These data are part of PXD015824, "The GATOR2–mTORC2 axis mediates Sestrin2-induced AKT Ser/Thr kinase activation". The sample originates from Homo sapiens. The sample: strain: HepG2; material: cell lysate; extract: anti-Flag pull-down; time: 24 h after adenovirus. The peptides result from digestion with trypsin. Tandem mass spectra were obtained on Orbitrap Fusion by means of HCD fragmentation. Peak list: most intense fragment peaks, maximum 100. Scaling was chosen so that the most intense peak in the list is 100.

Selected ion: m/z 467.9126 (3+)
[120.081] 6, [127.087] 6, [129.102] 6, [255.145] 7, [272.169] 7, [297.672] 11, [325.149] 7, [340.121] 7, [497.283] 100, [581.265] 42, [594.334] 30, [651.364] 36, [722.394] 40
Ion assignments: 272.169 is y2, 497.283 is y4, 594.334 is y5, 297.672 is y5++, 651.364 is y6, 722.394 is y7, 340.121 is b3, 581.265 is b5, 255.145 is y2-NH3
Peptide matches:
* SDHQLVAGPPQPR: secure, 99%
Modified residues: none
Chemical formula: C60H96N20O19
Calculated mass: 1400.7161 Da
Precursor error: -0.1 ppm
Bonds covered: 7 of 12
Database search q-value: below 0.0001
From protein: Inactive tyrosine-protein kinase PRAG1 (PRAG1, Q86YV5)
Residues: 38-50
Neutral mass: 1400.716 Da